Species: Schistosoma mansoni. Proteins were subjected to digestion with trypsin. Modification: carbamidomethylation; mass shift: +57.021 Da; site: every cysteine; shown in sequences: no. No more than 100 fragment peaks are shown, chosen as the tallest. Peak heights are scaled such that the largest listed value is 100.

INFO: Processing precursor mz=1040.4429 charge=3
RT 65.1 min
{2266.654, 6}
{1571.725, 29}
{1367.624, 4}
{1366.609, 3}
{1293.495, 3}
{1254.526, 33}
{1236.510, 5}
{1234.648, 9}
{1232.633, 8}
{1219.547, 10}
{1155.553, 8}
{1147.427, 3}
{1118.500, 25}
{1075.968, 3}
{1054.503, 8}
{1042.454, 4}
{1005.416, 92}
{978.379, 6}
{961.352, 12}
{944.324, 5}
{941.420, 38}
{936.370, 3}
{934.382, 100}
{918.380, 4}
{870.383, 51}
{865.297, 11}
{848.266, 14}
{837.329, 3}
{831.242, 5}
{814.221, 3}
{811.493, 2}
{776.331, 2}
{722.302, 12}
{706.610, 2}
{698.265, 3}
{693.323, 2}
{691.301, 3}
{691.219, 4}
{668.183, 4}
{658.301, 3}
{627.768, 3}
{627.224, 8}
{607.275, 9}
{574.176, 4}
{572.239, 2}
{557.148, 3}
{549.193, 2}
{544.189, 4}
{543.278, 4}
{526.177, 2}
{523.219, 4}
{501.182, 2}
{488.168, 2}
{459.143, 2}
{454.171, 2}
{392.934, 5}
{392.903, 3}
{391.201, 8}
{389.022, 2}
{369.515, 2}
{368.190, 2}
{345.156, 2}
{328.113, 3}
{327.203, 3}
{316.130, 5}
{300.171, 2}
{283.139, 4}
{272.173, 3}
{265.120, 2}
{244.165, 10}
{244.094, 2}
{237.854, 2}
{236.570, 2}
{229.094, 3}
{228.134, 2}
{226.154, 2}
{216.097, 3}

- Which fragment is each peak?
  244.165 y2+ +PK, 391.201 y3+ +M[Oxidation], 607.275 y5+ +SE, 722.302 y6+ +D, 837.329 y7+ +D, 934.382 y8+ +P, 1005.416 y9+ +A, 1118.500 y10+ +I, 1219.547 y11+ +T, 1366.609 y12+ +F, 870.383 y17++, 229.094 b2+ +NN, 459.143 b4+ +DD, 574.176 b5+ +D, 865.297 b7+ +QY, 978.379 b8+ +I, 1293.495 b10+ +WE, 226.154 y2-H2O+, 327.203 y3-CH4SO+, 543.278 y5-CH4SO+, 658.301 y6-CH4SO+, 941.420 y9-CH4SO+, 1054.503 y10-CH4SO+, 1155.553 y11-CH4SO+, 557.148 b5-NH3+, 848.266 b7-NH3+, 961.352 b8-NH3+, 1147.427 b9-NH3+, 316.130 a3+, 216.097 SAG internal, 244.094 DQ internal, 272.173 IW-CO internal, 300.171 IW internal, 328.113 PDD internal, 544.189 PDDSE internal, 691.219 PDDSEM[Oxidation] internal, 1367.624 y12+ isotope

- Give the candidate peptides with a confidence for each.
  * NNDDDQYIWESSAGGTFTIAPDDSEM[Oxidation]PK (prob. 99%)

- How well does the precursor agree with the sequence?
  Referenced to the computed m/z of 1040.4401, the error is +2.7 ppm.

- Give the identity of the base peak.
  The m/z 934.382 peak is y8+, meaning the last 8 residues (PDDSEMPK), charge 1+.